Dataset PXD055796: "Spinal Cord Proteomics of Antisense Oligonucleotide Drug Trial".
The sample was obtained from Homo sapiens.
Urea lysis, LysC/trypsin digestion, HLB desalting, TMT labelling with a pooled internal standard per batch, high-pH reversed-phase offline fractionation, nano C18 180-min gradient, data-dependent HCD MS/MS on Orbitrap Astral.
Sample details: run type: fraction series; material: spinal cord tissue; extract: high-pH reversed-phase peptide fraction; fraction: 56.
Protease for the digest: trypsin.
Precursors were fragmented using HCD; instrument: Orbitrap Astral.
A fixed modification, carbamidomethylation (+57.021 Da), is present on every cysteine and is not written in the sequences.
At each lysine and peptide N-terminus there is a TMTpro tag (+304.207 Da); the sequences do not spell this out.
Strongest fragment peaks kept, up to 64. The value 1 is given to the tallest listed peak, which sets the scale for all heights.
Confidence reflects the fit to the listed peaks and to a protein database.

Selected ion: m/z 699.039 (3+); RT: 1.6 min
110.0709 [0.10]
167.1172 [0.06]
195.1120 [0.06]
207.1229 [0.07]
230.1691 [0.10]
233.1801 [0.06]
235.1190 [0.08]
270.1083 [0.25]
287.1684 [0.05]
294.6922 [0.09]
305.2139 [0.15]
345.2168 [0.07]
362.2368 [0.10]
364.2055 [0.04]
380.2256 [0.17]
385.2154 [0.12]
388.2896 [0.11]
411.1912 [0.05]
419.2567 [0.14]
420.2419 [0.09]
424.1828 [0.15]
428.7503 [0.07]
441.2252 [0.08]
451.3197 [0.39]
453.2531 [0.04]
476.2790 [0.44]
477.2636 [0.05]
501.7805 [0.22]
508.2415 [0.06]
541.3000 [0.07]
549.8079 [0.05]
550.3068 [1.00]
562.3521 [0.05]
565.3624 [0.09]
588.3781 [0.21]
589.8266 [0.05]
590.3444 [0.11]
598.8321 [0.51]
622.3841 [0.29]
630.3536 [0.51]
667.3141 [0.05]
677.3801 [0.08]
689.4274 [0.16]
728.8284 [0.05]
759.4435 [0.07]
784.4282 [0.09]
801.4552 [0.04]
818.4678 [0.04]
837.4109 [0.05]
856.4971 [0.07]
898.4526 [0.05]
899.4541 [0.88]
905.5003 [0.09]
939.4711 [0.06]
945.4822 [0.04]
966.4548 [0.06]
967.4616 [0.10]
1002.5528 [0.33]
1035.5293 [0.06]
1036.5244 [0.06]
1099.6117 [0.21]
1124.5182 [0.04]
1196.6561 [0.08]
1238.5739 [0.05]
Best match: GGGPGPGDPPPSETHK
Confidence: very strong, 99%
PTMs: only the fixed ones; Calculated monoisotopic mass: 2094.0991 Da; Cleavages seen: 13 of 15; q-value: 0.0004; Protein match: Ras-related protein R-Ras (RRAS, P10301); Position in protein: 16-31; Species: Homo sapiens; Neutral mass: 2094.095 Da; Order taken from the database: P4-G5, P6-G7
Peak assignments:
550.3068 y7++
899.4541 b8
598.8321 y8++
630.3536 b5
476.2790 b3
451.3197 y1
1002.5528 y6
270.1083 PGD internal
501.7805 y6++
588.3781 y2
1099.6117 y7
689.4274 y3
305.2139 intact tag
424.1828 PGPGD internal
419.2567 b2
110.0709 immonium H
362.2368 b1
784.4282 b7
294.6922 y2++
905.5003 y5
1196.6561 y8
345.2168 y3++
541.3000 y7-H2O++
167.1172 PP-CO internal
195.1120 PP internal
508.2415 PPPSE internal
589.8266 y8-H2O++
818.4678 y4
453.2531 y5++